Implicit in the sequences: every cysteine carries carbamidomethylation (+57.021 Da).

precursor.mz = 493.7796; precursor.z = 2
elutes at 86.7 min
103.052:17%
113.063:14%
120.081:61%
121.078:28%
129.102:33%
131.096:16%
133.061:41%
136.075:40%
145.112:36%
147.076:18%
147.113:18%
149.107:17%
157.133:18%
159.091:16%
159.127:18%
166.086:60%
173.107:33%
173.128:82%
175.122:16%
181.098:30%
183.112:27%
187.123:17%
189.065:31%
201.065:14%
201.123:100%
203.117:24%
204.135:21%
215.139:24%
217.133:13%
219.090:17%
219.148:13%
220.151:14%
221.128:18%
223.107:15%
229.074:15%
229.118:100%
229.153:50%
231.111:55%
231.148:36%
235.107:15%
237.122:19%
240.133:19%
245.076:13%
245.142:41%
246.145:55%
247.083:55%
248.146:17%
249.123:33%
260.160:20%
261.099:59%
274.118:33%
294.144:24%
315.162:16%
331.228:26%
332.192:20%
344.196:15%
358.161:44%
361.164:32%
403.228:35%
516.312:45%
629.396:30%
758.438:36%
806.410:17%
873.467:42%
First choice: LDELLAQGK
Confidence in the match: low, 50%
Close rivals: LDELIAQGK, low, 50%
Leucine and isoleucine cannot be told apart here.
Explained peaks for the first candidate: 129.10 = y1-18; 147.11 = y1; 201.12 = a2; 204.14 = y2; 229.12 = b2; 315.16 = y3-17; 332.19 = y3; 358.16 = b3; 403.23 = y4; 516.31 = y5; 629.40 = y6; 758.44 = y7; 873.47 = y8

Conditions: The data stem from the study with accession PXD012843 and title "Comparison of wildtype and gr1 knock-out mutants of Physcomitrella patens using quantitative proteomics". Sample species: Physcomitrium patens. Conditions of this sample: material: protonema; treatment: low light; mixed genotypes: wild type background (plastid roGFP2 sensor line) and gr1 knockout. The protein sample was treated with trypsin for digestion. The fragmentation method was HCD, and the measurements were made on Q Exactive.